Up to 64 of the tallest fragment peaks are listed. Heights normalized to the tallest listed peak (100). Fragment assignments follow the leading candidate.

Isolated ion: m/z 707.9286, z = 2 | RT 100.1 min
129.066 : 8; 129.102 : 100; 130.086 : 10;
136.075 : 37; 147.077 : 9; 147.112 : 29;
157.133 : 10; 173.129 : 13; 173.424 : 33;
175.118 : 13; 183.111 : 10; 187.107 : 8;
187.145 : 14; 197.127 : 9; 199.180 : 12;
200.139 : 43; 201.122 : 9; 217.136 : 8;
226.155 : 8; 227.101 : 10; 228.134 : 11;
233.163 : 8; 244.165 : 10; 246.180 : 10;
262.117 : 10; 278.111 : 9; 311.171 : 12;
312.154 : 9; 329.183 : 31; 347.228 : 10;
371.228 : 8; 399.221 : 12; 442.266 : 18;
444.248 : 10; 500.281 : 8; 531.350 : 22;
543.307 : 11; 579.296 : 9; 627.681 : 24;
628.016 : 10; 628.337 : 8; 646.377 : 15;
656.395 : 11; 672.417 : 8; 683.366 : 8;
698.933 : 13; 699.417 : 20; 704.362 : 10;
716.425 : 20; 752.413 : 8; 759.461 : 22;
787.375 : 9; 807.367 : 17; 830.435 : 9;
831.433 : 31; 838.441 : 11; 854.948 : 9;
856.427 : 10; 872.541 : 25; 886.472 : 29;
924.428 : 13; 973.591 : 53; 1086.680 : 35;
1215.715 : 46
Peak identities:
y1 +K 147.112
y2 +V 246.180
y3 +T 347.228
y5 +IA 531.350
y6 +D 646.377
y7 +I 759.461
y8 +L 872.541
y9 +T 973.591
y10 +L 1086.680
y11 +E 1215.715
y12^2 +K 672.417
b2 +AK 200.139
b3 +E 329.183
b4 +L 442.266
b5 +T 543.307
b6 +L 656.395
y1-H2O 129.102
y1-NH3 130.086
y7-H2O^2 371.228
b2-NH3 183.111
b3-H2O 311.171
b3-NH3 312.154
precursor-H2O^2 698.933
precursor-NH3^2 699.417
int(TV-CO) 173.129
int(TV) 201.122
Proposed peptide: AKELTLIDIATVK
Chance of being right: 99%
Alternative assignments: none found
Chemical formula: C64H115N15O20 | Precursor error: -1.2 ppm | Intensity explained: 55% | Cleavages seen: 11 of 12 | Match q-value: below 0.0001 | Order not fixed by the main ion series: I9-A10

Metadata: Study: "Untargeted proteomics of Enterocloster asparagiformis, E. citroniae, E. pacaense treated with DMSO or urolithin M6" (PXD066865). The sample: material: cell lysate; treatment: vehicle (DMSO); time: 4 h. Proteins were digested with trypsin. Note that the instrument was Orbitrap Fusion.